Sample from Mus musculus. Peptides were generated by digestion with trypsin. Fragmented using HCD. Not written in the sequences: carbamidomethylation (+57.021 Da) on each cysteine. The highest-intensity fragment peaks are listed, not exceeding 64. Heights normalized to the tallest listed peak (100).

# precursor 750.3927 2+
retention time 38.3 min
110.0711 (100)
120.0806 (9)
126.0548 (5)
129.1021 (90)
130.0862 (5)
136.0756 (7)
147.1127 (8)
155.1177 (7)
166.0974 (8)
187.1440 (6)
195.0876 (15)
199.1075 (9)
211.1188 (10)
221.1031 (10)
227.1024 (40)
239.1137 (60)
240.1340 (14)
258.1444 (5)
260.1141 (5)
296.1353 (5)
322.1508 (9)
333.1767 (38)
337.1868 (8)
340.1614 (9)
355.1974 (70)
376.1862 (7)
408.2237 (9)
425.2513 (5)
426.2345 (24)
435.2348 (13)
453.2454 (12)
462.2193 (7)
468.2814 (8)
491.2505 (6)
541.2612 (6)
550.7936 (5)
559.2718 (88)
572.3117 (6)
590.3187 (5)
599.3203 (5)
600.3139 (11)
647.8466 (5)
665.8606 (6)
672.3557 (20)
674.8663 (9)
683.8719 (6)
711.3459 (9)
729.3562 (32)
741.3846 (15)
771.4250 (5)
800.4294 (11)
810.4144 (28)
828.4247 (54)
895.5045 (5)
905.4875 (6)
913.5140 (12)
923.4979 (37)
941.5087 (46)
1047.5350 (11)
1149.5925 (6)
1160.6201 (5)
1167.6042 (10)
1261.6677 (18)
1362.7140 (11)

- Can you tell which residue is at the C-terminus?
  That is aspartate (D).

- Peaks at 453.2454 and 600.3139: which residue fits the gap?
  The step is 147.0685; phenylalanine (F) has residue mass 147.0684 and matches it.

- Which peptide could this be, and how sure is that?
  {"HTTIFEVLPEKAD": "99%"}

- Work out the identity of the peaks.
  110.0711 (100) imm(H)
120.0806 (9) imm(F)
126.0548 (5) none
129.1021 (90) none
130.0862 (5) none
136.0756 (7) none
147.1127 (8) none
155.1177 (7) none
166.0974 (8) none
187.1440 (6) none
195.0876 (15) none
199.1075 (9) int PE-CO
211.1188 (10) a2
221.1031 (10) b2-H2O
227.1024 (40) int PE
239.1137 (60) b2
240.1340 (14) int EK-H2O
258.1444 (5) int EK
260.1141 (5) none
296.1353 (5) none
322.1508 (9) b3-H2O
333.1767 (38) y3
337.1868 (8) int PEK-H2O
340.1614 (9) b3
355.1974 (70) int PEK
376.1862 (7) int FEV
408.2237 (9) none
425.2513 (5) a4
426.2345 (24) int PEKA
435.2348 (13) b4-H2O
453.2454 (12) b4
462.2193 (7) y4
468.2814 (8) int LPEK
491.2505 (6) int TIFE
541.2612 (6) y5-H2O
550.7936 (5) none
559.2718 (88) y5
572.3117 (6) none
590.3187 (5) none
599.3203 (5) none
600.3139 (11) b5
647.8466 (5) none
665.8606 (6) none
672.3557 (20) y6
674.8663 (9) b12-H2O^2
683.8719 (6) b12^2
711.3459 (9) b6-H2O
729.3562 (32) b6
741.3846 (15) precursor-H2O^2
771.4250 (5) y7
800.4294 (11) a7
810.4144 (28) b7-H2O
828.4247 (54) b7
895.5045 (5) none
905.4875 (6) none
913.5140 (12) a8
923.4979 (37) b8-H2O
941.5087 (46) b8
1047.5350 (11) y9
1149.5925 (6) b10-H2O
1160.6201 (5) y10
1167.6042 (10) b10
1261.6677 (18) y11
1362.7140 (11) y12

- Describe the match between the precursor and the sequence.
  The error is +2.7 ppm, given a calculated m/z of 750.3907.

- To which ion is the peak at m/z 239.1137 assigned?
  The peak at m/z 239.1137 is assigned to b2, which represents the first 2 residues (HT), charge 1+.